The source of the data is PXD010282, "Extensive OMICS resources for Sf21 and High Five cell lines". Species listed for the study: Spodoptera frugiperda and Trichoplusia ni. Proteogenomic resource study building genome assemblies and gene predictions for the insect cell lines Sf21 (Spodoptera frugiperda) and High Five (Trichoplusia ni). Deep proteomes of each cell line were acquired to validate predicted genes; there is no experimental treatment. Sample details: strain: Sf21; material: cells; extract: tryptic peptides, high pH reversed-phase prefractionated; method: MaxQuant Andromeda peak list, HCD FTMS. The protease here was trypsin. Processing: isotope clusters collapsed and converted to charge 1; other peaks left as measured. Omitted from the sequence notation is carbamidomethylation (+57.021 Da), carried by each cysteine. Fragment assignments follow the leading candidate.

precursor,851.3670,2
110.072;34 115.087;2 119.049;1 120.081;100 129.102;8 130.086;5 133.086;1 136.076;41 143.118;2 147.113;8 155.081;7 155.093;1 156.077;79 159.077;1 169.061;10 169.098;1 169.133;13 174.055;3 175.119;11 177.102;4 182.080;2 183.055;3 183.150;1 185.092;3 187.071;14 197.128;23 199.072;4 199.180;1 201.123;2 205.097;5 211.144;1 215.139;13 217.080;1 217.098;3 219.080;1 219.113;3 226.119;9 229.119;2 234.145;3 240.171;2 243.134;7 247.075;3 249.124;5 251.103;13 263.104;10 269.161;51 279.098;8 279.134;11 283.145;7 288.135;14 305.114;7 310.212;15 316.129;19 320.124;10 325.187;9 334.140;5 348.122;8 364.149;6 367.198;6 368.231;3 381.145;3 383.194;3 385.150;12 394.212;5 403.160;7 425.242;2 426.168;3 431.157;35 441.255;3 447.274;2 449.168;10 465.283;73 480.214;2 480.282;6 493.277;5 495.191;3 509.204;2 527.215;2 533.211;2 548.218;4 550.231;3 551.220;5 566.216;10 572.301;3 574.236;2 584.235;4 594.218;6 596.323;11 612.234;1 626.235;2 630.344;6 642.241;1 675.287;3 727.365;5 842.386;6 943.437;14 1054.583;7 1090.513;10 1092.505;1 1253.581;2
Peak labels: 110.072 [Imm-H], 120.081 [Imm-F], 136.076 [Imm-Y], 156.077 [y1], 159.077 [a2], 169.061 [b2-H2O], 169.133 [int(PV-CO)], 177.102 [int(GF-CO)], 187.071 [b2], 197.128 [int(PV)], 199.072 [int(TD-H2O)], 205.097 [int(GF)], 217.080 [int(TD)], 219.080 [int(DM-CO)], 247.075 [int(DM)], 249.124 [int(FT)], 251.103 [int(DY-CO)], 263.104 [int(FD)], 269.161 [y2], 279.098 [int(DY)], 310.212 [int(PVL)], 316.129 [b3-H2O], 320.124 [int(GFD)], 334.140 [b3], 348.122 [int(TDM)], 364.149 [int(FTD)], 368.231 [y3], 426.168 [int(FDY)], 431.157 [b4-H2O], 441.255 [int(MPVL)], 447.274 [y4-H2O], 449.168 [b4], 465.283 [y4], 495.191 [int(FTDM)], 527.215 [int(DYFT)], 584.235 [a5], 594.218 [b5-H2O], 596.323 [y5], 612.234 [b5], 727.365 [y6], 842.386 [y7], 943.437 [y8], 1090.513 [y9], 1253.581 [y10]
What it could be:
* EGFDYFTDMMPVLH (99%)
Mods: none; Chemical formula: C78H108N16O23S2; Precursor neutral mass: 1700.719 Da; Order not shown by the fragments: E1-G2